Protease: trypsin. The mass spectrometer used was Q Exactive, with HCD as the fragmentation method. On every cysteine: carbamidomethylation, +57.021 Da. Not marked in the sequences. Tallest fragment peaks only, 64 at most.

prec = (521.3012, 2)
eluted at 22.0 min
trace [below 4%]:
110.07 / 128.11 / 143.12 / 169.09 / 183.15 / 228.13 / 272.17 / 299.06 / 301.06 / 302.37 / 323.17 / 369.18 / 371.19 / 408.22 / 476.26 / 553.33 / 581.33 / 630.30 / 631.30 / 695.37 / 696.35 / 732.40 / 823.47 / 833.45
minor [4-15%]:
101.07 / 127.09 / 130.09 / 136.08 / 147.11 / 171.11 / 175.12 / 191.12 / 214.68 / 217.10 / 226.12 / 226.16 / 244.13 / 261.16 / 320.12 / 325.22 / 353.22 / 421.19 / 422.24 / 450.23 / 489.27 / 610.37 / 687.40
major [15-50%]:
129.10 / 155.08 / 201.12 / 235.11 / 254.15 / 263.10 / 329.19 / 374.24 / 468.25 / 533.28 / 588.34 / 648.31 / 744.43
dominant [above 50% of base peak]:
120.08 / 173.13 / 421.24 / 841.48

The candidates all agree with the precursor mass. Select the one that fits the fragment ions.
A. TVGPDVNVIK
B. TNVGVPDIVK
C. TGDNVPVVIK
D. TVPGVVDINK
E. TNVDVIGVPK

D, peptide TVPGVVDINK. How many b and y ions match? 5 for A, 1 for B, 1 for C, 11 for D and 1 for E.

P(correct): 0.99
Peak annotations:
mz,ion
147.11,y1
261.16,y2
374.24,y3
489.27,y4
588.34,y5
687.40,y6
744.43,y7
841.48,y8
421.24,y8++
201.12,b2
553.33,b6
129.10,y1-H2O
130.09,y1-NH3
244.13,y2-NH3
823.47,y8-H2O
173.13,a2
127.09,int PG-CO
155.08,int PG
228.13,int IN
254.15,int VPG
353.22,int VPGV
371.19,int GVVD
468.25,int PGVVD
581.33,int PGVVDI